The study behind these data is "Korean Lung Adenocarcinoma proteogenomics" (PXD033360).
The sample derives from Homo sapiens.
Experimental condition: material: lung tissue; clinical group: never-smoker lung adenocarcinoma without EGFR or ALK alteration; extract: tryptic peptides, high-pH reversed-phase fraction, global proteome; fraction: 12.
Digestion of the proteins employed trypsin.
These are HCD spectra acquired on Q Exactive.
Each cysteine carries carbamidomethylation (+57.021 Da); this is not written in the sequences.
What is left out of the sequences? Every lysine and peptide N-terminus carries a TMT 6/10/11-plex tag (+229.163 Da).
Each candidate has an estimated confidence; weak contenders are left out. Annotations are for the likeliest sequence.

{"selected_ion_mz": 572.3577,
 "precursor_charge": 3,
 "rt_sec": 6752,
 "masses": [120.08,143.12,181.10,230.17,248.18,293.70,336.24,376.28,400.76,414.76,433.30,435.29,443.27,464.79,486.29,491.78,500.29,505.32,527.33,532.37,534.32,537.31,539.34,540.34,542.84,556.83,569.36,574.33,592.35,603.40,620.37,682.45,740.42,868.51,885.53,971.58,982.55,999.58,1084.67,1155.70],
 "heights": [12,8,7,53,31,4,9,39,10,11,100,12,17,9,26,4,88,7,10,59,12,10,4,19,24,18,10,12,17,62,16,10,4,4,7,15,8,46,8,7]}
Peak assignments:
376.28 y1
433.30 y2
532.37 y3
603.40 y4
293.70 b3²⁺
414.76 b5²⁺
885.53 b6
443.27 b6²⁺
999.58 b7
500.29 b7²⁺
556.83 b8²⁺
592.35 b9²⁺
569.36 b3-NH3
682.45 b4-NH3
868.51 b6-NH3
982.55 b7-NH3
491.78 b7-NH3²⁺
971.58 a7
230.17 whole tag
Top hit: RLSIEGNIAVGK
Estimated probability: 99%
Other possibilities: n/a
PTMs: only the fixed ones | Matched intensity: 69% | Backbone bonds with an ion: 8 of 11 | Residues the ladder does not order: R1-S3, I4-E5